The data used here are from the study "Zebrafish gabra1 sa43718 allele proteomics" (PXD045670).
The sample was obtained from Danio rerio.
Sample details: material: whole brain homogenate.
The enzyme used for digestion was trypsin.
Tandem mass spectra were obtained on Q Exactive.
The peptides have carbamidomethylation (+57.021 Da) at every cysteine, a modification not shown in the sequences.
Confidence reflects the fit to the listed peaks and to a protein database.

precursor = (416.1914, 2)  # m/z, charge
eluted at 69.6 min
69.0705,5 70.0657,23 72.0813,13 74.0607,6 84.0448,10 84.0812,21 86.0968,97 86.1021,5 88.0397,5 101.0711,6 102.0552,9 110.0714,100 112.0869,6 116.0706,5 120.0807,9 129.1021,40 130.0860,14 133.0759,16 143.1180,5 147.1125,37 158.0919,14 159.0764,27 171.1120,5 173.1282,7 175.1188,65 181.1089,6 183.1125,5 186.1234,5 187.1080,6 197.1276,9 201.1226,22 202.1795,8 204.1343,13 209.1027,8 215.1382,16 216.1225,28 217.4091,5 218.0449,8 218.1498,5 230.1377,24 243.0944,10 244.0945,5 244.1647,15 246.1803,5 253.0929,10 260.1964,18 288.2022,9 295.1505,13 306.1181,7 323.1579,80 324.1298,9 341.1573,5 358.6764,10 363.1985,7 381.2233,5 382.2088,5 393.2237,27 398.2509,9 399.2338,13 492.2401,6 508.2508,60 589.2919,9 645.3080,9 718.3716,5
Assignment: DAHDAFR
Assignment confidence: high, 98%
Chemical formula: C35H50N12O12
Mass error: +1.4 ppm
Intensity explained: 40%
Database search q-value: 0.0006
From protein: Spectrin alpha chain, non-erythrocytic 1 (sptan1, A0A8M9PQF2)
Residues: 2139-2145
Observed mass: 830.368 Da
Peak assignments: 110.0714 imm. H | 323.1579 y5^2+ | 175.1188 y1 | 508.2508 y4 | 393.2237 y3 | 159.0764 a2 | 158.0919 y1-NH3 | 358.6764 y6^2+ | 324.1298 b3 | 120.0807 imm. F | 645.3080 y5 | 306.1181 b3-H2O | 112.0869 imm. R-NH3 | 88.0397 a1